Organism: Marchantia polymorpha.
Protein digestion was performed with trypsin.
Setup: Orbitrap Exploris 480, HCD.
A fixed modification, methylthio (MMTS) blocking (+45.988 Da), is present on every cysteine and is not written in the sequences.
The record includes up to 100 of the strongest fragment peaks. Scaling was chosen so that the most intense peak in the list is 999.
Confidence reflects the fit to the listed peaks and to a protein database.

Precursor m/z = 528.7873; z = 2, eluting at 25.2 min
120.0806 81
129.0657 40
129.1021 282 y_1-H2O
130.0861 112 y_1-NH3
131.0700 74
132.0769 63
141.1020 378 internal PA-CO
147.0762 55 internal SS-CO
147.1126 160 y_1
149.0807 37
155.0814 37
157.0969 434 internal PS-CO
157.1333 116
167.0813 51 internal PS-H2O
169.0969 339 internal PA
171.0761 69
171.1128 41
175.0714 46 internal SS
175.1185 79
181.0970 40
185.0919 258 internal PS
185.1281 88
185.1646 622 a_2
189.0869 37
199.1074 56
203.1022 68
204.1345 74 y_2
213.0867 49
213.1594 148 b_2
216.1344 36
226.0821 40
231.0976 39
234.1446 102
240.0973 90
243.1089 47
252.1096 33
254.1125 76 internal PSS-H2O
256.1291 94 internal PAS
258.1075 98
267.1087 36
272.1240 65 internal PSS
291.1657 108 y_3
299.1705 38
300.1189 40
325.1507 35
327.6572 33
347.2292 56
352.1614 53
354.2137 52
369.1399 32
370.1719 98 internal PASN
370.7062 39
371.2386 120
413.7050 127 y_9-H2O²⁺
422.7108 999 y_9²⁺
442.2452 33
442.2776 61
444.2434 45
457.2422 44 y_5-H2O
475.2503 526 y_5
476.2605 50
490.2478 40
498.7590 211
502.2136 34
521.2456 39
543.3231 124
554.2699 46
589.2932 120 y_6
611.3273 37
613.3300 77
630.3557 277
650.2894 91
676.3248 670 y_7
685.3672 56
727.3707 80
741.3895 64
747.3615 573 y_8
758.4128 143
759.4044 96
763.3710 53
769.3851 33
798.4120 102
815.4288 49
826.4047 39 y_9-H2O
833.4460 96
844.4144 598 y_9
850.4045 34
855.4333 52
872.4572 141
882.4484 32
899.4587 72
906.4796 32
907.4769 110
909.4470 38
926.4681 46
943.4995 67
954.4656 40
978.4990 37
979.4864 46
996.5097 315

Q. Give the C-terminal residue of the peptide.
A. Lysine, K.

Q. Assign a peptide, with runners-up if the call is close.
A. LVPASNPSSGK (0.99)

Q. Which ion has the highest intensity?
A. Identity of m/z 422.7108: y_9²⁺ - the last 9 residues (PASNPSSGK), charge 2+.

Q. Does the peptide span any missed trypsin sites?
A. Missed cleavages: none.